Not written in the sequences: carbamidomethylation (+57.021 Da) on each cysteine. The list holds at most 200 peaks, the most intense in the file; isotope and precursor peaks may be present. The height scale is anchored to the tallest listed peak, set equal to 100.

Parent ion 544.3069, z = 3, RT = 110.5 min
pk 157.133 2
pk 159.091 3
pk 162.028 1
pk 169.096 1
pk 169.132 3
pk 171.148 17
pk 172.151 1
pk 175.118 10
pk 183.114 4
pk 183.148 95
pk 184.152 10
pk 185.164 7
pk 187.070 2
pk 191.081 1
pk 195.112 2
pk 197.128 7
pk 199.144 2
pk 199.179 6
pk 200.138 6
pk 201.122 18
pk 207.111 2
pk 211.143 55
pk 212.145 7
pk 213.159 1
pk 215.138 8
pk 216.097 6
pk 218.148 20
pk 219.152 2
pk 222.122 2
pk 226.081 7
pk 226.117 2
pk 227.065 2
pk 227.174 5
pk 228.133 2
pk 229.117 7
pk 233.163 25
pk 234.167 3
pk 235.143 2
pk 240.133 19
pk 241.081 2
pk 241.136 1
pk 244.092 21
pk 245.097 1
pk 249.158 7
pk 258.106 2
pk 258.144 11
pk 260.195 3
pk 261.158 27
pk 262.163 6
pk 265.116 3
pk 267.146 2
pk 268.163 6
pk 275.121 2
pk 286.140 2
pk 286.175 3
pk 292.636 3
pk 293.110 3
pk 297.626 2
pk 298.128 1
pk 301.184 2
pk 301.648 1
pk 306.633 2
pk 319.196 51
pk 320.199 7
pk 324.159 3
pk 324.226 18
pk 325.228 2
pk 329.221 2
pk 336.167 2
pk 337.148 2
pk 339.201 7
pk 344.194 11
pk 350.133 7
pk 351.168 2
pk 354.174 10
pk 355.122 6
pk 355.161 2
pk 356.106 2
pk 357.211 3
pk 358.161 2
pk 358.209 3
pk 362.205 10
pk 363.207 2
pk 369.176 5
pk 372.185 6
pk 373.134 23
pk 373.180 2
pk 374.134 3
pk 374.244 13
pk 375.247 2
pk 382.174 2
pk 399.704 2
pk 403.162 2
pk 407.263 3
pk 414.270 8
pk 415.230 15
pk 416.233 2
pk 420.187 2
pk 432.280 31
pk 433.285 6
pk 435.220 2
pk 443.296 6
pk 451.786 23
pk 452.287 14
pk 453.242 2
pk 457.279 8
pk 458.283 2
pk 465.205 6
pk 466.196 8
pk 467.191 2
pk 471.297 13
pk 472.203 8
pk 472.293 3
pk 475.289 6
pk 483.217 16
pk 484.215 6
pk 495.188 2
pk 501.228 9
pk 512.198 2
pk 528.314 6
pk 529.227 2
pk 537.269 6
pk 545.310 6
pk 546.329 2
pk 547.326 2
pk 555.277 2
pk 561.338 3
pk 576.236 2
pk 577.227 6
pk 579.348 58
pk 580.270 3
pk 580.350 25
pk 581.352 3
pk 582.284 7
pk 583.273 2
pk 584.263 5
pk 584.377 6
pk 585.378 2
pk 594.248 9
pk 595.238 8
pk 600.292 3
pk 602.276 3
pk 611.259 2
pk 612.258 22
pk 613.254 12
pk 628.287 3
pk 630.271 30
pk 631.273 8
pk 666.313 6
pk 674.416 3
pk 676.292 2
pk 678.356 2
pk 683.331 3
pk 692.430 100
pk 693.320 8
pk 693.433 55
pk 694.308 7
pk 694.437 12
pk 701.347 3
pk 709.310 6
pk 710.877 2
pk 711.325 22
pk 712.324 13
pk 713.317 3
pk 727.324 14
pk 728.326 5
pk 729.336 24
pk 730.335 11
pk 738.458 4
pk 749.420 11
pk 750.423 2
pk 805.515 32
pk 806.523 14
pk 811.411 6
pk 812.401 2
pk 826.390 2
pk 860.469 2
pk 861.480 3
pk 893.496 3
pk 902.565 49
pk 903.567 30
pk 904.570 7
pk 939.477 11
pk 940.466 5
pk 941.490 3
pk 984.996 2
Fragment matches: 169.13 internal VP-CO, 183.15 internal PI-CO, 184.15 internal PI-CO+i, 197.13 internal VP, 199.18 internal II-CO, 200.14 y2-H2O, 201.12 y2-NH3, 211.14 internal PI, 212.15 internal PI+i, 215.14 internal LT, 216.10 internal NE-CO, 218.15 y2, 219.15 y2+i, 226.08 internal NE-H2O, 227.17 internal II, 229.12 internal EV, 233.16 internal IF-CO, 234.17 internal IF-CO+i, 240.13 b2-H2O, 241.14 b2-H2O+i, 244.09 internal NE, 245.10 internal NE+i, 258.14 b2, 261.16 internal IF, 262.16 internal IF+i, 268.16 internal LTA-H2O, 286.18 internal LTA, 301.18 y3-H2O, 306.63 b5-H2O²⁺, 319.20 y3, 320.20 y3+i, 324.23 internal PII, 325.23 internal PII+i, 344.19 a3, 354.17 b3-H2O, 355.12 internal NEE-H2O, 355.16 b3-NH3, 358.16 internal EEV, 362.21 internal FLT, 363.21 internal FLT+i, 372.19 b3, 373.13 internal NEE, 374.13 internal NEE+i, 374.24 internal IIF, 375.25 internal IIF+i, 414.27 y4-H2O, 432.28 y4, 433.29 y4+i, 451.79 y8²⁺, 452.29 y8²⁺+i, 471.30 internal PIIF, 472.20 internal NEEV, 475.29 internal IFLT, 483.22 b4-H2O, 501.23 b4, 561.34 y5-H2O, 579.35 y5, 580.35 y5+i, 581.35 y5+2i, 584.38 internal PIIFL, 585.38 internal PIIFL+i, 602.28 a5, 612.26 b5-H2O, 630.27 b5, 631.27 b5+i, 674.42 y6-H2O, 692.43 y6, 693.43 y6+i, 694.44 y6+2i, 701.35 a6, 711.33 b6-H2O, 712.32 b6-H2O+i, 729.34 b6, 730.34 b6+i, 805.52 y7, 806.52 y7+i, 826.39 b7, 902.57 y8, 903.57 y8+i, 904.57 y8+2i, 939.48 b8
What it could be:
* EKNEEVPIIFLTAK | near certain, 99%
Theoretical neutral mass: 1629.8978 Da | Error: +0.7 ppm | Cleavages seen: 11 of 13 | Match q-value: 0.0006 | Neutral mass: 1629.899 Da

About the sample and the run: The proteins had been digested by trypsin. Data were collected on Q Exactive.